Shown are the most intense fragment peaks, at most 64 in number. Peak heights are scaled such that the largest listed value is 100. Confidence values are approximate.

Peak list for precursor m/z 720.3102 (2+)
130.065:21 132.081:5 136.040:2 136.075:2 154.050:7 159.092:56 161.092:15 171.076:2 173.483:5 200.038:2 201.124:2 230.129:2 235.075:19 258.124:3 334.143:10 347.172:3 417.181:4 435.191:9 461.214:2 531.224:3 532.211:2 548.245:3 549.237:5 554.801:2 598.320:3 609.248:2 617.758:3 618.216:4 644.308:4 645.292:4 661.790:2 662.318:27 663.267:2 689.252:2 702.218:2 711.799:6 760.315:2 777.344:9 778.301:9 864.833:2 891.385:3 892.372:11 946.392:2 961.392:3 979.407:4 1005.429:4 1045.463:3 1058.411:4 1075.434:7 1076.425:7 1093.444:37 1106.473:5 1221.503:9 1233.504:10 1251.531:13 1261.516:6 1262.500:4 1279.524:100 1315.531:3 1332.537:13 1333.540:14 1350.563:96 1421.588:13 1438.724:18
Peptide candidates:
1. SM(ox)VTNLDDSNWAA (prob. 99%)
Modified residues: oxidation on M2
Matched intensity: 79%
Cleavages seen: 11 of 12
Source protein: Nuclear pore complex protein Nup107 (NUP107, P57740)
Protein positions: 100-112
Taxon: Homo sapiens
Precursor neutral mass: 1438.606 Da
Ions assigned:
130.065 21 none
132.081 5 none
136.040 2 none
136.075 2 none
154.050 7 none
159.092 56 imm(W)
161.092 15 y2
171.076 2 b2-64
173.483 5 none
200.038 2 none
201.124 2 internal-VT
230.129 2 internal-WA-28
235.075 19 b2
258.124 3 internal-WA
334.143 10 b3
347.172 3 y3
417.181 4 b4-18
435.191 9 b4
461.214 2 y4
531.224 3 b5-18
532.211 2 b5-17
548.245 3 y5
549.237 5 b5
554.801 2 none
598.320 3 b6-64
609.248 2 none
617.758 3 none
618.216 4 none
644.308 4 b6-18
645.292 4 b6-17
661.790 2 none
662.318 27 b6
663.267 2 y6
689.252 2 none
702.218 2 none
711.799 6 parent-17^2
760.315 2 b7-17
777.344 9 b7
778.301 9 y7
864.833 2 none
891.385 3 y8
892.372 11 b8
946.392 2 none
961.392 3 b9-18
979.407 4 b9
1005.429 4 y9
1045.463 3 none
1058.411 4 none
1075.434 7 b10-18
1076.425 7 b10-17
1093.444 37 b10
1106.473 5 y10
1221.503 9 none
1233.504 10 none
1251.531 13 a11
1261.516 6 b11-18
1262.500 4 b11-17
1279.524 100 b11
1315.531 3 none
1332.537 13 none
1333.540 14 b12-17
1350.563 96 b12
1421.588 13 none
1438.724 18 none

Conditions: The biological source of the sample is Homo sapiens. Sample conditions: run type: fraction series; strain: SK-N-MC expressing HLA-A*02:01; material: cells; health: Ewing sarcoma; treatment: untreated; extract: HLA class I peptides (bb7.2 immunoprecipitation); fraction: 2. Protease treatment was omitted before the peptides were measured. Instrument for these spectra: Orbitrap Fusion.